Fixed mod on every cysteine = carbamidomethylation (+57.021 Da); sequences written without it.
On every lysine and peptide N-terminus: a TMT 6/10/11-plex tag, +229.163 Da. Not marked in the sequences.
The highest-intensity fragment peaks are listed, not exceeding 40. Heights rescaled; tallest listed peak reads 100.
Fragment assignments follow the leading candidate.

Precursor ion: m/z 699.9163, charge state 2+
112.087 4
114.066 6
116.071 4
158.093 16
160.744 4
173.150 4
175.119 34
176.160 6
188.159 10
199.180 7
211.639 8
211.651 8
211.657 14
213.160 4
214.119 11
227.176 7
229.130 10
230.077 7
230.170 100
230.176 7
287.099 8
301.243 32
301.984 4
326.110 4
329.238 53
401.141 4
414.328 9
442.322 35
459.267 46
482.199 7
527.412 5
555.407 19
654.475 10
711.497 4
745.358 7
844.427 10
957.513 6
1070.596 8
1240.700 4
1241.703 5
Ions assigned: 175.12 [y1+ +R], 459.27 [y5+], 745.36 [y9+], 844.43 [y10+ +V], 957.51 [y11+ +I], 1070.60 [y12+ +L], 329.24 [b1+ +V], 442.32 [b2+ +L], 555.41 [b3+ +I], 654.48 [b4+ +V], 711.50 [b5+ +G], 158.09 [y1-NH3+], 229.13 [y2-NH3+], 301.24 [a1+], 414.33 [a2+], 527.41 [a3+], 199.18 [internal-LI-CO], 213.16 [internal-IV], 214.12 [internal-VGG], 227.18 [internal-LI], 230.08 [internal-GGD], 287.10 [internal-GGGD], 112.09 [imm(R-NH3)], 230.17 [cleaved tag]
Sequences that fit:
1. VLIVGGGDGGVAR [very high]
Modifications: only the fixed ones | Molecular formula: C58[13C]4H108N17[15N]O18 | Bond coverage: 7 of 12 | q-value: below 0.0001 | From protein: RE01362p (SpdS, Q86P04) | Position in protein: 98-110 | Order taken from the database: G6-D8, G9-A12

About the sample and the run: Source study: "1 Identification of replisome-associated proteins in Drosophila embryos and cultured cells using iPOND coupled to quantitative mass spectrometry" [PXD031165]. Source species: Drosophila melanogaster. Sample conditions: material: whole embryos; time: 3-5 h after egg laying (post-MZT); extract: iPOND streptavidin pull-down of EdU-labelled nascent chromatin; multiplexed conditions: EdU pulse and thymidine chase replicates. For digestion, trypsin was used. For these spectra the fragmentation method was HCD.